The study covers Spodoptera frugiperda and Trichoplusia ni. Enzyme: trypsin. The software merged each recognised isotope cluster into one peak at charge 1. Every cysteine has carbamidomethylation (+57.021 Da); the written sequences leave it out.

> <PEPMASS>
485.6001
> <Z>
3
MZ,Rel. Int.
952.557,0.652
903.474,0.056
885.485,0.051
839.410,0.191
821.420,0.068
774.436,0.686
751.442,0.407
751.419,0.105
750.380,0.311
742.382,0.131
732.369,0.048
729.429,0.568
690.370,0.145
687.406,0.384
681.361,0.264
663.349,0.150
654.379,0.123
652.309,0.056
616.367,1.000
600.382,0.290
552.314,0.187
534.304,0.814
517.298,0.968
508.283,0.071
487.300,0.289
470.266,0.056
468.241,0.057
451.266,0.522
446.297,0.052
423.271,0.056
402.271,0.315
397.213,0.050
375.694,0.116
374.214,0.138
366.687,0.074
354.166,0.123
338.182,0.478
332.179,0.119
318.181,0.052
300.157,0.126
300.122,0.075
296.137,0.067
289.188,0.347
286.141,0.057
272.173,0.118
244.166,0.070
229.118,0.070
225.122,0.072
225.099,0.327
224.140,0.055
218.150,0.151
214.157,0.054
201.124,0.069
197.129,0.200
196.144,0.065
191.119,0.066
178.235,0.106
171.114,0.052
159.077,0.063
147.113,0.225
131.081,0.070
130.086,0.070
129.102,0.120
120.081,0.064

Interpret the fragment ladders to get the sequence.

Neutral mass 1453.778 Da (precursor m/z 485.6001, 3+).

y-ion ladder, read starting at the C-terminus, from H2O plus a proton (19.018):
y1 147.113: +128.095 = K
y2 218.150: +71.037 = A
y3 289.188: +71.038 = A
y4 402.271: +113.083 = L/I
y5 517.298: +115.027 = D
y6 616.367: +99.069 = V
y7 687.406: +71.039 = A
y8 774.436: +87.030 = S
y9 903.474: +129.038 = E
Difference between MH+ and the last y ion: 551.31 = an open gap

b series, read from the N-terminus, beginning at a proton (1.007):
b2 225.099: +224.092 = possibly H + S (order not shown)
b3 338.182: +113.083 = L/I
b4 451.266: +113.084 = L/I
b5 552.314: +101.048 = T
b6 681.361: +129.047 = E

So far the sequence reads <224.092>LLTESAVDLAAK, with masses in place of the unread parts. Mass does not tell L from I, so L stands for either.

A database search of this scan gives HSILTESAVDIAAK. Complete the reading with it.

224.092: HS, 224.091 by calculation
The whole peptide comes to 1453.778 Da, against 1453.778 measured.

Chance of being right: 99%
Ions assigned: y1-H2O (129.102), y1-NH3 (130.086), internal SA-CO (131.081), y1 (147.113), internal SA (159.077), internal AV (171.114), y2-NH3 (201.124), y2 (218.150), b2 (225.099), internal DI (229.118), internal AVD (286.141), y3 (289.188), internal DIA (300.157), b6-H2O++ (332.179), b3 (338.182), b7-H2O++ (375.694), y4 (402.271), a4 (423.271), b4 (451.266), y5 (517.298), b5-H2O (534.304), b5 (552.314), y6 (616.367), b6-H2O (663.349), b6 (681.361), y7 (687.406), b7-H2O (750.380), y8 (774.436), b8-H2O (821.420), y9 (903.474)